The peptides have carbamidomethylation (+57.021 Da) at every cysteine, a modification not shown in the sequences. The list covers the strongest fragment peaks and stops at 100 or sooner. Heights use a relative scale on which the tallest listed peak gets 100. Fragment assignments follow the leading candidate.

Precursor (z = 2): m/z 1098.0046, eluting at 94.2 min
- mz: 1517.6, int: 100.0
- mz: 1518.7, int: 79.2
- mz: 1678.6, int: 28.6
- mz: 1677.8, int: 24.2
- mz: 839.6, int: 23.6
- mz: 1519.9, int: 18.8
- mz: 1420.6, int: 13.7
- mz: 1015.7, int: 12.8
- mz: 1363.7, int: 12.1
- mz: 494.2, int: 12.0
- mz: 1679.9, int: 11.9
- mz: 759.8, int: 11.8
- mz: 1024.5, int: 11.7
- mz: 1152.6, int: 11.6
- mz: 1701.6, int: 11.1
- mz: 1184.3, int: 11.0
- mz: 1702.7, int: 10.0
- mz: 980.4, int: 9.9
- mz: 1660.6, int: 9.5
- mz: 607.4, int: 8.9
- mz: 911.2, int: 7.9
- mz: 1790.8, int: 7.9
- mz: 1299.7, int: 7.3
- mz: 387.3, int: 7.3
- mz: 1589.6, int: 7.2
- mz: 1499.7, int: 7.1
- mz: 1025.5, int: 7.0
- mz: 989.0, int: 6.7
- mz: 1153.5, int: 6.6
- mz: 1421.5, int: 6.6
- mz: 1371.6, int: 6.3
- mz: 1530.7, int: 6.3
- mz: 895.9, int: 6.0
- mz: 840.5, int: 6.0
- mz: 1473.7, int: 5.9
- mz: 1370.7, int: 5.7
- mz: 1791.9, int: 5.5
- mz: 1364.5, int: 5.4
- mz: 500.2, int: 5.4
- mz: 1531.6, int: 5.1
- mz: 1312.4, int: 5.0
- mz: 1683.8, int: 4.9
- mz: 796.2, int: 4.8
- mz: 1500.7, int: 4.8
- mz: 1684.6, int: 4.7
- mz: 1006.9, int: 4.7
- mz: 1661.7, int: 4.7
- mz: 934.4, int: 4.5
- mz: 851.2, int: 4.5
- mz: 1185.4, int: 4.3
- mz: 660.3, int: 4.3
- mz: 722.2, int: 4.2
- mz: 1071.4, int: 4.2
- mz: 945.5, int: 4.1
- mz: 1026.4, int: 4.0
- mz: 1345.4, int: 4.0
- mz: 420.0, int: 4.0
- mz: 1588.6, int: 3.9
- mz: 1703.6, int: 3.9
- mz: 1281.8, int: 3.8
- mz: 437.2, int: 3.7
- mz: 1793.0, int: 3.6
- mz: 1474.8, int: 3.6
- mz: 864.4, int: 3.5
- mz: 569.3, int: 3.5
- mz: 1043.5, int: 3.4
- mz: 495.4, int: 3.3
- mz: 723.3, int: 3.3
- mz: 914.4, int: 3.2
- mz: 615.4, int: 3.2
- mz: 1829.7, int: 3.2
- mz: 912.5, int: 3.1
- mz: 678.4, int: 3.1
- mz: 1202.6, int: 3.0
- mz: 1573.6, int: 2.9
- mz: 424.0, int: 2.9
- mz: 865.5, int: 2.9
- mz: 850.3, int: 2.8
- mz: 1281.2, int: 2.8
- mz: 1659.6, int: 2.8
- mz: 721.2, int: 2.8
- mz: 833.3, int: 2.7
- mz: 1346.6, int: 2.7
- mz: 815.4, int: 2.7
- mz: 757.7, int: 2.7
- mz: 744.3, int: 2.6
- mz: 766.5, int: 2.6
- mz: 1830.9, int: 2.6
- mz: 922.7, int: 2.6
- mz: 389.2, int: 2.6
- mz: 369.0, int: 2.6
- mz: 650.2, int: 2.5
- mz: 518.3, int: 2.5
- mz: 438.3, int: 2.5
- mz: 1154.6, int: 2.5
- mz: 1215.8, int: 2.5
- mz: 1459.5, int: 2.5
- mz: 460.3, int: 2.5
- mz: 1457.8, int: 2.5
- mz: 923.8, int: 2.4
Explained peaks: 387.3 [b4-H2O], 494.2 [y4], 495.4 [y4 isotope], 500.2 [b5-H2O], 518.3 [b5], 607.4 [y5], 650.2 [a6], 660.3 [b6-H2O], 678.4 [b6], 722.2 [y6], 759.8 [y14 2+], 833.3 [y7-H2O], 839.6 [y15 2+], 851.2 [y7], 911.2 [b9-H2O], 980.4 [y8], 1024.5 [b19 2+], 1043.5 [b10], 1152.6 [y10], 1153.5 [y10 isotope], 1363.7 [y12], 1364.5 [y12 isotope], 1420.6 [y13], 1421.5 [y13 isotope], 1473.7 [b14], 1474.8 [b14 isotope], 1499.7 [y14-H2O], 1517.6 [y14], 1518.7 [y14 isotope], 1588.6 [b15], 1659.6 [y15-H2O], 1660.6 [y15-NH3], 1661.7 [y15-NH3 isotope], 1677.8 [y15], 1678.6 [y15 isotope], 1683.8 [b16-H2O], 1701.6 [b16], 1702.7 [b16 isotope], 1790.8 [y16], 1791.9 [y16 isotope], 1829.7 [b17]
Ranked matches:
1. SMSVICPGPNATEEDIKFAE	99%
Modifications: only the fixed ones
Molecular formula: C93H147N23O34S2
Monoisotopic mass: 2193.9922 Da
Error: +1.1 ppm
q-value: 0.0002
Protein: Pyrroline-5-carboxylate reductase (pro3, Q9P7Y7)
Protein positions: 144-163
Protein's organism: Schizosaccharomyces pombe
Residues the ladder does not order: S1-V4, P9-N10, A11-T12, F18-A19

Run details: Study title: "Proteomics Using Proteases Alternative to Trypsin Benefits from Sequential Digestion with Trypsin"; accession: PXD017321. The specimen is from Schizosaccharomyces pombe OY26. The sample: strain: oy26; material: whole cell lysate; extract: in-gel digest with GluC. enzyme=Glu-C. Recorded with CID fragmentation (instrument: LTQ Orbitrap Elite). MS2 resolution: low (0.5 m/z tolerance).